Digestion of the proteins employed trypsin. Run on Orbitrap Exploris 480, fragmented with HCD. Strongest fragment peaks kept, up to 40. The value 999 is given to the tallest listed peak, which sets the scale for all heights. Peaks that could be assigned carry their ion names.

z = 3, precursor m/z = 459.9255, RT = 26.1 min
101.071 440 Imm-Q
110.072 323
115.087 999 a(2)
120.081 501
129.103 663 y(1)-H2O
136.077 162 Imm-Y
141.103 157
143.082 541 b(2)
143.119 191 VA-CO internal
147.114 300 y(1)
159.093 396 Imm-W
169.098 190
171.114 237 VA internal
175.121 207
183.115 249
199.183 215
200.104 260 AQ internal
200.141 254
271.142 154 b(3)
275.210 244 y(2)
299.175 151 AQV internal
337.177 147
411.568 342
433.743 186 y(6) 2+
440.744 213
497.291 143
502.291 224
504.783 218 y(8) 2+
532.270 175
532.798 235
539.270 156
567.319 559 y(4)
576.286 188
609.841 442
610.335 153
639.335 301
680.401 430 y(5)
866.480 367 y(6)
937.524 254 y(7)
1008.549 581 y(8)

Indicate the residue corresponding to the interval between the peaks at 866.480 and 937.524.
The match is alanine (A): gap 71.044, residue mass 71.037.

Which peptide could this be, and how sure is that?
AAQVAAWLYEKK
Confidence: near certain, 99%

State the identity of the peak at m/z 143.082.
m/z 143.082 is due to b(2), that is, the first 2 residues (AA), charge 1+.

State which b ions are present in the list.
b2 and b3.

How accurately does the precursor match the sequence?
Compared with the calculated m/z (459.9224), the error amounts to +6.8 ppm.

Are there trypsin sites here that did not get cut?
1 (after K11).